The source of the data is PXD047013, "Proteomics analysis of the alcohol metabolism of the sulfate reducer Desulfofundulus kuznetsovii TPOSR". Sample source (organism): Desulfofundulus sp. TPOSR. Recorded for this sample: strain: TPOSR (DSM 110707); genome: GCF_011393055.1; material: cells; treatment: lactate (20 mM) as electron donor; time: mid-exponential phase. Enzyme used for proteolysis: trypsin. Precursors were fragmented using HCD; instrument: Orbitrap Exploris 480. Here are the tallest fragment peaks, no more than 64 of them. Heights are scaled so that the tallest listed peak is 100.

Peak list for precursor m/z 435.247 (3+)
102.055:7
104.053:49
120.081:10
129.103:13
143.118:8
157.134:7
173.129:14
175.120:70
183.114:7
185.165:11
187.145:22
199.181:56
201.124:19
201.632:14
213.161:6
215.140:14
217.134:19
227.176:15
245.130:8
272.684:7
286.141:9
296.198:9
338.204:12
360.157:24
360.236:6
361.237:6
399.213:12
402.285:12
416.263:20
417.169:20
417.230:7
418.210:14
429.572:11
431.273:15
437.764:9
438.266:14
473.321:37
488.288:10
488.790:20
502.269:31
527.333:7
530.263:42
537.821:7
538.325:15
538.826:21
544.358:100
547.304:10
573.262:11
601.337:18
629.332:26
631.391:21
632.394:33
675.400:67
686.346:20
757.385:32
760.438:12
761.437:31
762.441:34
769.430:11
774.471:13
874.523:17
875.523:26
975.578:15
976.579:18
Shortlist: {"PFDGLVMAAVRK": "near certain"}
Modifications: none | Calculated monoisotopic mass: 1302.7118 Da | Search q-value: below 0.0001 | Protein match: Rqc2 homolog RqcH (rqcH, A0A1M6BR34) | Measured neutral mass: 1302.719 Da | Order not shown by the fragments: P1-F2, G4-L5, V10-K12
Assignments:
402.285: y3
473.321: y4
544.358: y5
272.684: y5 2+
675.400: y6
338.204: y6 2+
774.471: y7
245.130: b2
360.157: b3
530.263: b5
629.332: b6
129.103: y1-H2O
527.333: y5-NH3
217.134: a2
502.269: a5
601.337: a6
429.572: p-NH3 3+
286.141: internal DGL
104.053: imm(M)
120.081: imm(F)